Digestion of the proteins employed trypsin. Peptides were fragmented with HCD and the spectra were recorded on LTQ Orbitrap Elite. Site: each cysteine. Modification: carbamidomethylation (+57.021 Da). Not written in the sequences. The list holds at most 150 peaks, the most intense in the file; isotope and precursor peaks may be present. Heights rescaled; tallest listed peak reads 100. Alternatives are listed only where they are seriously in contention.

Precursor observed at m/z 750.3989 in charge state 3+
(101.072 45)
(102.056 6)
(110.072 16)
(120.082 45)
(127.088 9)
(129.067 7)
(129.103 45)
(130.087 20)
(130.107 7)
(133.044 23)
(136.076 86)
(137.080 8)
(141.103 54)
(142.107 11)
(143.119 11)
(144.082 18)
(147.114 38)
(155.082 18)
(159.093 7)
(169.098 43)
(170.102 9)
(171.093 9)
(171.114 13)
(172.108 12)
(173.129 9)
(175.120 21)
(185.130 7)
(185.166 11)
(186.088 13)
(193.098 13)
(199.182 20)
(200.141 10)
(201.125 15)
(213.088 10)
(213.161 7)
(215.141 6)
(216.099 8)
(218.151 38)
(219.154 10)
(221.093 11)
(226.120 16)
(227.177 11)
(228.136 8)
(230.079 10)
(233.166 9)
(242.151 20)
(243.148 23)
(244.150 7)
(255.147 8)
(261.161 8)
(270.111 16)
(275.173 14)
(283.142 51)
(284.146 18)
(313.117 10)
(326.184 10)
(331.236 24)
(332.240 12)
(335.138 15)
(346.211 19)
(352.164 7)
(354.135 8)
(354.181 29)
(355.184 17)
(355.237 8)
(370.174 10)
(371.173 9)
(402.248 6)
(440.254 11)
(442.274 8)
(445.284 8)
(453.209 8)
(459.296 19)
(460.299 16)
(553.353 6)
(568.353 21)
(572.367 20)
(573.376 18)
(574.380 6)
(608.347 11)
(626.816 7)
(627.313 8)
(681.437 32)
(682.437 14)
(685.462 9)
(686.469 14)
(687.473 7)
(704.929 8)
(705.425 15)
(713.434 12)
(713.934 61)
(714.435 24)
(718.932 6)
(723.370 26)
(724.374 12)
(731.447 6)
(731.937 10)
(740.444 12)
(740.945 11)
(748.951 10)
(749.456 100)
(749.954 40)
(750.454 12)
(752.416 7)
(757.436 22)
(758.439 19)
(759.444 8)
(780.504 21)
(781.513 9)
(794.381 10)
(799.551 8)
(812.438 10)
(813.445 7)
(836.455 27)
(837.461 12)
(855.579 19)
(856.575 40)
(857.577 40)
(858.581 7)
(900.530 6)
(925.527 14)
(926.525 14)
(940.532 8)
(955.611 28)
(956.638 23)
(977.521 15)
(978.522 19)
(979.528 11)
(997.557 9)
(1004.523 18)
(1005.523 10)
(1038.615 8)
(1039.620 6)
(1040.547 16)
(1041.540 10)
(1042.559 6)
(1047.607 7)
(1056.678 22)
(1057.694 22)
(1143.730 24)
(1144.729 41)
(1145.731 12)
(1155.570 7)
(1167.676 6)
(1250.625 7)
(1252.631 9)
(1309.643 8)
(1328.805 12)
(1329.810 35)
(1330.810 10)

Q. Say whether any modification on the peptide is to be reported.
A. None to report.

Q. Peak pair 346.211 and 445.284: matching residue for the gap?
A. Spacing 99.073 -> valine (V), residue mass 99.068.

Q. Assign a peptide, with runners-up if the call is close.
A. KPASLAIVCGPDGFIDYVAGAK, 99%

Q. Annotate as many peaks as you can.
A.
147.11	y1 +K
218.15	y2 +A
275.17	y3 +G
346.21	y4 +A
445.28	y5 +V
608.35	y6 +Y
723.37	y7 +D
836.46	y8 +I
1040.55	y10 +GF
1155.57	y11 +D
1252.63	y12 +P
626.82	y12++
1309.64	y13 +G
568.35	b6
681.44	b7 +I
780.50	b8 +V
940.53	b9 +C
997.56	b10 +G
129.10	y1-H2O
130.09	y1-NH3
200.14	y2-H2O
201.13	y2-NH3
228.14	internal-VAG
270.11	internal-GPD
440.25	internal-PASLA
120.08	Imm-F
133.04	Imm-C(cam)
136.08	Imm-Y
130.11	y1-H2O isotope
137.08	Imm-Y isotope
219.15	y2 isotope
627.31	y12++ isotope
682.44	b7 isotope
724.37	y7 isotope
781.51	b8 isotope
837.46	y8 isotope

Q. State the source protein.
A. Oxidoreductase (CAALFM_C502740WA, Q5AG85), residues 507 to 528.

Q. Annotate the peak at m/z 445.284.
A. That's y5 at m/z 445.284, in other words the last 5 residues (VAGAK), charge 1+.

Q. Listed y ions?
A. y1, y2, y3, y4, y5, y6, y7, y8, y10, y11, y12 and y13.

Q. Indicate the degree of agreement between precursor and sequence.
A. The mass error is +8.3 ppm, as the calculated m/z is 750.3927.